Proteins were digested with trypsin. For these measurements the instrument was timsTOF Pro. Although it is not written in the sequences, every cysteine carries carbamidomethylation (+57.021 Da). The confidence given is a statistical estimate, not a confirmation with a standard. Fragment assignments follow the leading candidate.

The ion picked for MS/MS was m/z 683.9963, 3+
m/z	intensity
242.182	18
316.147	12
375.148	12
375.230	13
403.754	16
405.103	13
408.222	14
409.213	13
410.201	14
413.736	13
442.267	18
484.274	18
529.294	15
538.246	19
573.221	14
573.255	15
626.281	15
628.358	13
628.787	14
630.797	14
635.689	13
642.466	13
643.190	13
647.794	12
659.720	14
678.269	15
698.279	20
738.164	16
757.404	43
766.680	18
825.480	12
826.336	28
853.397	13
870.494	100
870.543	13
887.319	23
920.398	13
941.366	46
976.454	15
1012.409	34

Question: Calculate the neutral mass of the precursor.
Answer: (m/z − 1.00728) × 3 = 2048.967 Da.

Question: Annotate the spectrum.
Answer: b8 at 870.494, y7 at 941.366, b7 at 757.404, y8 at 1012.409, y6 at 826.336, y5 at 698.279, y4 at 538.246, int. LKAE at 442.267, b9^2+ at 484.274, int. CED at 405.103, y3 at 409.213, b6 at 628.358, b3 at 316.147

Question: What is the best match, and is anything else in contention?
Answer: DLSLKAELPAADQCEDFK
Posterior probability: 99%

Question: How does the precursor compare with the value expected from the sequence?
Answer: Error in ppm: -2.6 (calculated m/z 683.9981).

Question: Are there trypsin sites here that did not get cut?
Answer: 1 altogether: after K5.